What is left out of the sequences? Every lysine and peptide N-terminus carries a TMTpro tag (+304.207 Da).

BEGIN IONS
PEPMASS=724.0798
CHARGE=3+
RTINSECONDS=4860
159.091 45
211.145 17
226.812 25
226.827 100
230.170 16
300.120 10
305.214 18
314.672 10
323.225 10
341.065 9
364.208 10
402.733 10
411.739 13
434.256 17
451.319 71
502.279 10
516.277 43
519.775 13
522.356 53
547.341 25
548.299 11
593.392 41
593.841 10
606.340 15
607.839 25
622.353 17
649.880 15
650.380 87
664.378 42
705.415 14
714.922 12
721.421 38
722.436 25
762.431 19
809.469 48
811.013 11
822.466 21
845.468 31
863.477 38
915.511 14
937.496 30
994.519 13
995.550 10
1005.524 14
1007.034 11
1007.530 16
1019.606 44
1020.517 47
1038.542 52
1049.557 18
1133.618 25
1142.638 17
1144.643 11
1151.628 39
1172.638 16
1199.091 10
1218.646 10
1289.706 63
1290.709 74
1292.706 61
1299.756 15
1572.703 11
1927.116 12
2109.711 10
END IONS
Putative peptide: VW[Dioxidation]VTDTIPLSEAAK (very likely, 90%)
Mods: dioxidation on W2; Formula: C86[13C]14H162N18[15N]4O30; Calculated mass: 2169.2178 Da; Mass error: -0.1 ppm; Bonds covered: 11 of 13; Taxon: Bdellovibrio bacteriovorus; Observed mass: 2169.218 Da; Order not shown by the fragments: V1-W2, P8-L9
Fragment matches: immonium W = 159.091, whole tag = 305.214, y1 = 451.319, y2 = 522.356, y3 = 593.392, b2 = 622.353, y4-NH3 = 705.415, b3 = 721.421, y4 = 722.436, y5 = 809.469, b4 = 822.466, b5 = 937.496, y7 = 1019.606, b6 = 1038.542, b7-H2O = 1133.618, b7 = 1151.628

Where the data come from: Peptides were produced with trypsin as the protease. Instrument for these spectra: Orbitrap Fusion Lumos.